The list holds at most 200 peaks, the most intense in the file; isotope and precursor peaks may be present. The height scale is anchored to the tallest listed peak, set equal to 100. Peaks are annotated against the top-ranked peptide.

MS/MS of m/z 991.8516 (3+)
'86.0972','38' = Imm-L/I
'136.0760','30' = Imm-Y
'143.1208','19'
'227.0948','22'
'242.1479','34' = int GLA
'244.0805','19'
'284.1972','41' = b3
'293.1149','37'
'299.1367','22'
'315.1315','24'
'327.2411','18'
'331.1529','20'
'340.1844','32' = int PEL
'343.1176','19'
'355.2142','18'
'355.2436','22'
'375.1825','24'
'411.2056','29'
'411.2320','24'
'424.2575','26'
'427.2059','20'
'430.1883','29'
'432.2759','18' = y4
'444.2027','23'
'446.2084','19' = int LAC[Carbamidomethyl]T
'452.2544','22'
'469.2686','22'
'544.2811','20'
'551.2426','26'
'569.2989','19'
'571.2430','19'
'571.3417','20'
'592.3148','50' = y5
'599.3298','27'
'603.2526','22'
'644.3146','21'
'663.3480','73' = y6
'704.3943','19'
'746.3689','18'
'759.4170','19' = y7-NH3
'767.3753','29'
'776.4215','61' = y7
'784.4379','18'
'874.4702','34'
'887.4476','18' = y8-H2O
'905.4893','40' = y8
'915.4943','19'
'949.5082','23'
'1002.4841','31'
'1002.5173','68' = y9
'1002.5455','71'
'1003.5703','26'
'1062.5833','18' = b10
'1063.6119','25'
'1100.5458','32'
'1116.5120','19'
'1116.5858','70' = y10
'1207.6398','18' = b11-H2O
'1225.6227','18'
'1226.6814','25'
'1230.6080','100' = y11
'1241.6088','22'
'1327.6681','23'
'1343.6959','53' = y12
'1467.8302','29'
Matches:
* LGLALNFSVFYYEILNNPELAC[Carbamidomethyl]TLAK (0.90)
Modifications: carbamidomethylation on C22 | Molecular formula: C139H213N31O39S | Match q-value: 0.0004 | Species: Homo sapiens | Observed mass: 2972.533 Da | Residues the ladder does not order: L1-L3, A4-F10, Y11-I14, T23-K26

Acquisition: organism=Homo sapiens. Proteolysis: trypsin. The instrument was TripleTOF 5600.